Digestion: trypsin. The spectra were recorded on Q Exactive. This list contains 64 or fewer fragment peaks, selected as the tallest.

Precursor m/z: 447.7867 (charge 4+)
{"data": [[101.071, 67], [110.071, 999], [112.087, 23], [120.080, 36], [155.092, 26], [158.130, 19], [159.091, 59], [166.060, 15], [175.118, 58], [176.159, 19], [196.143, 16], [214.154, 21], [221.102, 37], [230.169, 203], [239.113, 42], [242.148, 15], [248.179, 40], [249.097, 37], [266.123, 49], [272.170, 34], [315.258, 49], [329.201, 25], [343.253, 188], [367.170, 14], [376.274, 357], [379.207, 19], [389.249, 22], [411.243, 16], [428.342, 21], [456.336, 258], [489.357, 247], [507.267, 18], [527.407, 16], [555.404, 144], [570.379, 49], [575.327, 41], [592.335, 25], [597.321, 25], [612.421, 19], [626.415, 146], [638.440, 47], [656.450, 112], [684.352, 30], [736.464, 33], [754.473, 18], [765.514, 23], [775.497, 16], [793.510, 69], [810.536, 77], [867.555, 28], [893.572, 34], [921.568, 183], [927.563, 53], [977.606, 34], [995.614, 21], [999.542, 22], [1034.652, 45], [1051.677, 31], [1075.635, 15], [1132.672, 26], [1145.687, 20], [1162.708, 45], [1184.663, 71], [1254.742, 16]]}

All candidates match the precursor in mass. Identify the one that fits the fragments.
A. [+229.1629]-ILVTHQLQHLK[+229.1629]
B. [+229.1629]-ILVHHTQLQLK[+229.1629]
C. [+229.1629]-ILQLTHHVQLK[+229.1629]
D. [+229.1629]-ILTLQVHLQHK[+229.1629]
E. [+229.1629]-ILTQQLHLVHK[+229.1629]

Selected: A, [+229.1629]-ILVTHQLQHLK[+229.1629]. b and y ions with a match: 15 for A, 5 for B, 4 for C, 5 for D and 3 for E.

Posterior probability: 0.99
Annotation: imm(Q) at 101.071; imm(H) at 110.071; internal QL-28 at 214.154; internal TH-18 at 221.102; intact tag at 230.169; internal TH at 239.113; internal QL at 242.148; internal HQ at 266.123; a1 at 315.258; b1 at 343.253; internal THQ at 367.170; y1 at 376.274; internal HQL at 379.207; a2 at 428.342; b2 at 456.336; y2 at 489.357; internal HQLQ at 507.267; a3 at 527.407; b3 at 555.404; y3 at 626.415; b4-18 at 638.440; b4 at 656.450; y4-18 at 736.464; y4 at 754.473; a5 at 765.514; b5-18 at 775.497; b5 at 793.510; y5 at 867.555; a6 at 893.572; b6 at 921.568; y6 at 995.614; b7 at 1034.652; y7 at 1132.672; b8-17 at 1145.687; b8 at 1162.708